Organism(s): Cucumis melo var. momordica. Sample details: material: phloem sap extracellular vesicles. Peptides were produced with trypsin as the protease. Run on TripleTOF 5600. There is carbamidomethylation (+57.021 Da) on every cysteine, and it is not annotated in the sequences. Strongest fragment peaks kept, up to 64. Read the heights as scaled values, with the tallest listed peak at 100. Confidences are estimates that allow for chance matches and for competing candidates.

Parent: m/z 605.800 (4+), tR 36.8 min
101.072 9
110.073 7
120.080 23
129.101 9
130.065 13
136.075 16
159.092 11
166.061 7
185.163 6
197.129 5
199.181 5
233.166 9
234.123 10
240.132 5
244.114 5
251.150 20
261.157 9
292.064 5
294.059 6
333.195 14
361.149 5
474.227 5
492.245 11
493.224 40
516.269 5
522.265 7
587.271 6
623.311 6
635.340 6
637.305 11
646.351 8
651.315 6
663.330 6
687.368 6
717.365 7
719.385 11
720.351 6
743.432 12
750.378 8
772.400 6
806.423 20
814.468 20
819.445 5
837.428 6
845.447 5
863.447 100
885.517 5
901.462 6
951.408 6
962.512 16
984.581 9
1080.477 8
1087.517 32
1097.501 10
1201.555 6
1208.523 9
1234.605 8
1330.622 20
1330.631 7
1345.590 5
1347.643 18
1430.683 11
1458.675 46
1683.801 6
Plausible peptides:
1. IHGVDLHEGEWGQVGSIICWK - 99%
Mods: only the fixed ones
Elemental formula: C109H162N30O31S
Calculated monoisotopic mass: 2419.1743 Da
Bond coverage: 14 of 20
Organism: Cucumis melo
Observed mass: 2419.171 Da
Order not fixed by the main ion series: I1-H2, G3-D5, G9-E10, W20-K21
Peak annotations: imm. Q 101.072, imm. H 110.073, y(1)-H2O+ 129.101, imm. W 159.092, b(2)+ 251.150, y(2)+ 333.195, y(3)+ 493.224, b(5)+ 522.265, b(6)+ 635.340, b(11)++ 637.305, y(5)+ 719.385, b(7)+ 772.400, y(6)+ 806.423, y(7)-H2O+ 845.447, y(7)+ 863.447, b(8)+ 901.462, y(8)+ 962.512, b(10)+ 1087.517, b(12)+ 1330.622, a(13)+ 1430.683, b(13)+ 1458.675, b(16)-H2O+ 1683.801